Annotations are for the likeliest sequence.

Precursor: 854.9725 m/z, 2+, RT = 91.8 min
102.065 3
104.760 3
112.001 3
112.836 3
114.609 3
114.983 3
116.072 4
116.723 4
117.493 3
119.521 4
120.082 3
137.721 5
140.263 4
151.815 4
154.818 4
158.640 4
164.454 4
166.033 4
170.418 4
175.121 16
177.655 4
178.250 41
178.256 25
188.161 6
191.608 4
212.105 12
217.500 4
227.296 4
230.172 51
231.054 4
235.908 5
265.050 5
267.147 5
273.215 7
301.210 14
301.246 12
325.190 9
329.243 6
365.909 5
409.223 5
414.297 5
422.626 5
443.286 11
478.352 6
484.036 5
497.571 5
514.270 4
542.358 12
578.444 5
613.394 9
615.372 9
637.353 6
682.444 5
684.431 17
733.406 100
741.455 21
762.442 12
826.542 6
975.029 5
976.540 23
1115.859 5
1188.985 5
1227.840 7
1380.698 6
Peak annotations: 175.121 -> y1 +R, 409.223 -> y3 +YA, 733.406 -> y6 +PNI, 1380.698 -> y12, 329.243 -> b1 +[TMT6plex]-V, 443.286 -> b2 +N, 615.372 -> b4 +AT, 762.442 -> b5 +F, 976.540 -> b7 +VD, 301.246 -> a1, 325.190 -> int. PNI, 120.082 -> immonium F, 230.172 -> tag ion
Likeliest peptide: [TMT6plex]-VNATFVDPNIYAR
Confidence: secure
Mods: a TMT 6/10/11-plex tag on the N-terminus; Monoisotopic mass: 1707.9147 Da; Precursor mass error: +9.2 ppm; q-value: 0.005; From protein: O-antigen polymerase (Dhaf_4498, B8FWK1); Position in protein: 183-195; Organism: Desulfitobacterium hafniense; Measured neutral mass: 1707.930 Da

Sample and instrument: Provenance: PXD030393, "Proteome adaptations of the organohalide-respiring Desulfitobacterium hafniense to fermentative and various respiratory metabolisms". The material is from Desulfitobacterium hafniense DCB-2. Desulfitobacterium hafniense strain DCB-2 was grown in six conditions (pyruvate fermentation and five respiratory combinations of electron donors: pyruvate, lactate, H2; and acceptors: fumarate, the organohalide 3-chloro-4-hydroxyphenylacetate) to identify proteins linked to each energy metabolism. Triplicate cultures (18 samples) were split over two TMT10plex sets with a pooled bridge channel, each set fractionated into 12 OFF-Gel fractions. The sample: strain: DCB-2; material: cells; extract: OFF-Gel peptide fraction; fraction: 06. The digesting enzyme was trypsin. Instrument and fragmentation method: Orbitrap Fusion Lumos, HCD.